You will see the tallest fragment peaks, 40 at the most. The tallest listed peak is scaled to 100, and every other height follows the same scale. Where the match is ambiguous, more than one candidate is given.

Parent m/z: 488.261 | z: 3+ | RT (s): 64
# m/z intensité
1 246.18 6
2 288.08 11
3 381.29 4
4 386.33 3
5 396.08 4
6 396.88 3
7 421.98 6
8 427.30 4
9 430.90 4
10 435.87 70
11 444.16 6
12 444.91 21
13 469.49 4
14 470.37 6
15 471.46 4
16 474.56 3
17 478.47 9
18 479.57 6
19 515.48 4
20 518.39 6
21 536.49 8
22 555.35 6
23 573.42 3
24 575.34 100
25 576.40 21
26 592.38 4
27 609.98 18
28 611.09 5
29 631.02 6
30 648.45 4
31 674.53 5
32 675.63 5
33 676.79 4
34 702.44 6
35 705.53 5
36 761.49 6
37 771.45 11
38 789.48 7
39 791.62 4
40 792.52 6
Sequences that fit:
* IAELAGFSVPETTK, 0.99
PTMs: none | Molecular formula: C66H107N15O22 | Calculated mass: 1461.7715 Da | Intensity explained: 67% | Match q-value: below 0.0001 | Residues the ladder does not order: I1-L4, A5-G6, E11-K14
Fragment matches: 288.08 y5(2+); 381.29 y7(2+); 427.30 b4; 435.87 b9-H2O(2+); 444.91 b9(2+); 478.47 y4; 555.35 b6; 575.34 y5; 576.40 y5 iso1; 674.53 y6; 702.44 b7; 761.49 y7; 771.45 b8-H2O; 789.48 b8

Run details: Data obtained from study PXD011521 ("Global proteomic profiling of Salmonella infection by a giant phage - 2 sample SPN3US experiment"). Protein digestion was performed with trypsin. Note that the instrument was LTQ Orbitrap Velos. Expect fragment mass errors of up to 0.5 m/z.